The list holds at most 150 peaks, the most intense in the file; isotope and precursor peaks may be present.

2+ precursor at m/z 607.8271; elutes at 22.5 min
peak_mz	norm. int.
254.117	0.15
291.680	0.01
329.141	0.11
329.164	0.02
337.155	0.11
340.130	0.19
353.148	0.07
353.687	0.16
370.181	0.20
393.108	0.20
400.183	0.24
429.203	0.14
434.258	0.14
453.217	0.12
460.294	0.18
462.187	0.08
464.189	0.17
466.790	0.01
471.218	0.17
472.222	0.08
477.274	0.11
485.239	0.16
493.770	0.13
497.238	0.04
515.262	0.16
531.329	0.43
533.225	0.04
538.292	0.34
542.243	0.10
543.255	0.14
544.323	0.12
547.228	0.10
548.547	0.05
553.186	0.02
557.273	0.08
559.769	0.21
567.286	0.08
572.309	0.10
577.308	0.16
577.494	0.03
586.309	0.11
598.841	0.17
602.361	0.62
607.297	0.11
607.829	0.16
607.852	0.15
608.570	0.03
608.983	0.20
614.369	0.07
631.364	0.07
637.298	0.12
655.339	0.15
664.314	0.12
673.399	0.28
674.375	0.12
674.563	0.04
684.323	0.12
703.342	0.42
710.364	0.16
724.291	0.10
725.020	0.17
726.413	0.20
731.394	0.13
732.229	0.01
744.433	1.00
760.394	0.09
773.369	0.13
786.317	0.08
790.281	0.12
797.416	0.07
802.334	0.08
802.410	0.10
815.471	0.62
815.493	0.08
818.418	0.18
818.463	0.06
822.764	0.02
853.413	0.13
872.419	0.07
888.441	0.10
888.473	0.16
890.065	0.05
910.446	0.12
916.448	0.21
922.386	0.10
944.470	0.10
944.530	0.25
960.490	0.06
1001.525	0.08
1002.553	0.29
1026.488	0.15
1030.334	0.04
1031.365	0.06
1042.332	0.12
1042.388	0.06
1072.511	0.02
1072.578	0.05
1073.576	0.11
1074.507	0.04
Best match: AAAGEAAAAALTAR
Confidence: 0.99
Close rivals: n/a
PTMs: none; Theoretical neutral mass: 1213.6415 Da; Mass error: -1.5 ppm; Share of listed intensity explained: 33%; Protein's organism: Chlamydomonas reinhardtii; Residues whose order the peaks leave open: L11-R14
Peak identities: y4 = 460.294, y5 = 531.329, y6 = 602.361, y7 = 673.399, y8 = 744.433, y9 = 815.471, y10 = 944.530, y11 = 1001.525, y12 = 1072.578, y13(2+) = 572.309, b5 = 400.183, b6 = 471.218, b9 = 684.323, y8-H2O = 726.413, b6-H2O = 453.217, parent(2+) = 607.829, b6+i = 472.222

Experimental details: Sample origin: Chlamydomonas reinhardtii. Recorded for this sample: material: purified mitochondria; extract: immunoprecipitation eluate. Digestion of the proteins employed trypsin. The instrument in this experiment was Q Exactive.